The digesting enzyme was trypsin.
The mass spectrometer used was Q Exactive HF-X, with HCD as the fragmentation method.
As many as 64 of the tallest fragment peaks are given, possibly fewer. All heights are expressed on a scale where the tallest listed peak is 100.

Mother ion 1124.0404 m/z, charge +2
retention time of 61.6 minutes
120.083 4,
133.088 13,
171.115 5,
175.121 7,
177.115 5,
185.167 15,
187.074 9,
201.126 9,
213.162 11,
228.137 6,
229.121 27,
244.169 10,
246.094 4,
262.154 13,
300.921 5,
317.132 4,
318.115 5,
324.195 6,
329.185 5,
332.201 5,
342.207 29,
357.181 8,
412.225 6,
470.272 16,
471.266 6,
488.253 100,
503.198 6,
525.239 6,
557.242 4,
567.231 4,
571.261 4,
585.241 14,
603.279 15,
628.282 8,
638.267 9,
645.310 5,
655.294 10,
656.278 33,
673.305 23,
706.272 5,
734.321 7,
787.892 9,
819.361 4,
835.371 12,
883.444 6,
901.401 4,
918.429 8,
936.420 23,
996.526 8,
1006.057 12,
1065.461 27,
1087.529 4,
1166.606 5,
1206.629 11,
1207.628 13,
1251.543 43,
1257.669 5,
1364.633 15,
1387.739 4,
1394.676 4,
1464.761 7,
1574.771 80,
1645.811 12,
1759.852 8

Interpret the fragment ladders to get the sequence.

A precursor at m/z 1124.0404 with charge 2+ means a neutral mass of 2246.066 Da.

The y series goes from the C-terminus, and its starting value is water plus a proton (19.018):
y1 175.121: +156.103 = R
y2 262.154: +87.033 = S
y4 488.253: +226.099 = tentatively E + P, order unknown
y5 603.279: +115.026 = D
y6 734.321: +131.042 = M
y7 835.371: +101.050 = T
y8 936.420: +101.049 = T
y9 1065.461: +129.041 = E
y10 1251.543: +186.082 = W
y11 1364.633: +113.090 = L/I
y13 1574.771: +210.138 = tentatively L/I + P, order unknown
y14 1645.811: +71.040 = A
y15 1759.852: +114.041 = N
From the final y ion to the full peptide (MH+): 487.22 = an unassigned stretch

b ladder, read from the N-terminal end, beginning with a proton (1.007):
b2 171.115: +170.108 = tentatively A + V, or G + L/I, order unknown
b3 228.137: +57.022 = G
b4 357.181: +129.044 = E
b? 673.305: +316.124 = an unassigned stretch
b? 883.444: +210.139 = tentatively L/I + P, order unknown
b? 996.526: +113.082 = L/I

Between the cleavages of b 357.181 and y 1759.852, by the precursor mass: 131.05 = M

Partial sequence: <170.108>GEMNA<210.139>LWETTMD<226.099>SR. Any L could be I.

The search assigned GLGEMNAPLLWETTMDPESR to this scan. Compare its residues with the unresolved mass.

- GL: calculated 170.106, observed 170.108
- PL: calculated 210.137, observed 210.139
- PE: calculated 226.095, observed 226.099
Peptide mass: 2246.035 Da (calculated).

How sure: confident
Assigned peaks: 175.12 (y1) | 262.15 (y2) | 488.25 (y4) | 603.28 (y5) | 734.32 (y6) | 835.37 (y7) | 936.42 (y8) | 1065.46 (y9) | 1251.54 (y10) | 1364.63 (y11) | 1574.77 (y13) | 787.89 (y13^2) | 1645.81 (y14) | 1759.85 (y15) | 171.12 (b2) | 228.14 (b3) | 357.18 (b4) | 673.31 (b7) | 883.44 (b9) | 996.53 (b10) | 585.24 (b6-NH3) | 655.29 (b7-H2O) | 656.28 (b7-NH3) | 329.19 (a4) | 645.31 (a7) | 187.07 (int(GE)) | 246.09 (int(MN)) | 317.13 (int(MNA)) | 318.12 (int(GEM))